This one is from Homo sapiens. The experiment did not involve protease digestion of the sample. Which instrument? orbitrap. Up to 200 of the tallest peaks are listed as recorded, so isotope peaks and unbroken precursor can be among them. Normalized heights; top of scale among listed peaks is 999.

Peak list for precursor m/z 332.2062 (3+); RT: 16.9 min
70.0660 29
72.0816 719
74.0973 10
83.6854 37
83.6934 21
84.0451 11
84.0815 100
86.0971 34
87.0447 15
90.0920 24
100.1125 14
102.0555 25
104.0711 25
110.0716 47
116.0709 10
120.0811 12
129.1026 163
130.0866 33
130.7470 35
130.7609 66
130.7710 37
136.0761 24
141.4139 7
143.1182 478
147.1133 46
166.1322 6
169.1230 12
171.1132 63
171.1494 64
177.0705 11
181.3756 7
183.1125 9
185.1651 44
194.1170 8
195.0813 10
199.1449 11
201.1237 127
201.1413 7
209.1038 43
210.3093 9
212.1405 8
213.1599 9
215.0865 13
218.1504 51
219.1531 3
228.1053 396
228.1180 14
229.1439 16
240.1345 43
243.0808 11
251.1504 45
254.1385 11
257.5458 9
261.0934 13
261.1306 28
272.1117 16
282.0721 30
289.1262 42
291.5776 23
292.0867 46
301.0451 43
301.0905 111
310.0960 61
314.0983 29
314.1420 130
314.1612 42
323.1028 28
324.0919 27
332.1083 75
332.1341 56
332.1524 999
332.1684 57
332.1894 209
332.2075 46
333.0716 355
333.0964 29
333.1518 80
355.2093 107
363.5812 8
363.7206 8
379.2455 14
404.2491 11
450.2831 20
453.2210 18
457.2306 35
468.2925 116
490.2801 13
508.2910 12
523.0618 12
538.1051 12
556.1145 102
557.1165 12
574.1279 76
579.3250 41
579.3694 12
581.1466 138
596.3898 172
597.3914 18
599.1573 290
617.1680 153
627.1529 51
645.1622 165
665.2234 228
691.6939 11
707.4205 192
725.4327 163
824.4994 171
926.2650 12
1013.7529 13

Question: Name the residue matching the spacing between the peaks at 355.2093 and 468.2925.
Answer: The peaks are 113.0832 apart, matching leucine or isoleucine (L/I) with residue mass 113.0841.

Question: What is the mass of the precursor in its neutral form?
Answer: 993.597 Da, from (m/z − 1.00728) × 3.

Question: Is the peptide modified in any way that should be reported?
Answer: No, nothing to report.

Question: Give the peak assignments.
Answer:
- 147.1133: y1
- 218.1504: y2
- 355.2093: y3
- 468.2925: y4
- 596.3898: y5
- 725.4327: y6
- 824.4994: y7
- 171.1132: b2
- 129.1026: y1-H2O
- 130.0866: y1-NH3
- 201.1237: y2-NH3
- 450.2831: y4-H2O
- 707.4205: y6-H2O
- 143.1182: a2
- 332.2075: prec^3+
- 171.1494: internal VV-CO
- 199.1449: internal VV
- 209.1038: internal HA
- 251.1504: internal IH
- 379.2455: internal KIH
- 508.2910: internal EKIH
- 72.0816: imm(V)
- 84.0451: imm(E-H2O)
- 84.0815: imm(K-NH3)
- 86.0971: imm(L/I)
- 102.0555: imm(E)
- 110.0716: imm(H)
- 219.1531: y2 isotope
- 597.3914: y5 isotope

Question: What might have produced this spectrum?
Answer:
1. AVVEKIHAK (confidence 99%)